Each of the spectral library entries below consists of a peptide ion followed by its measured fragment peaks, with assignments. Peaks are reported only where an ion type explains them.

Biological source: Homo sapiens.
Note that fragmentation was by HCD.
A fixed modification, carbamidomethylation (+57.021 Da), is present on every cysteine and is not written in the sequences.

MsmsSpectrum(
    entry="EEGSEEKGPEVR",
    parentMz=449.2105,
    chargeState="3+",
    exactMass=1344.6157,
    peakList=[(158.092, 11, "y(1)-NH3"), (175.118, 45, "y(1)"), (231.097, 17, "a(2)"), (241.080, 50, "b(2)-H2O"), (250.644, 16, "y(4)++"), (274.186, 37, "y(2)"), (343.201, 20, "y(6)++"), (398.717, 34, "y(7)-H2O++"), (407.723, 15, "y(7)++"), (463.238, 46, "y(8)-H2O++"), (472.243, 14, "y(8)++"), (500.280, 32, "y(4)"), (515.758, 24, "y(9)++"), (535.264, 26, "y(10)-H2O++"), (544.271, 100, "y(10)++"), (557.302, 91, "y(5)"), (685.396, 21, "y(6)")]
)
Conf.: 99%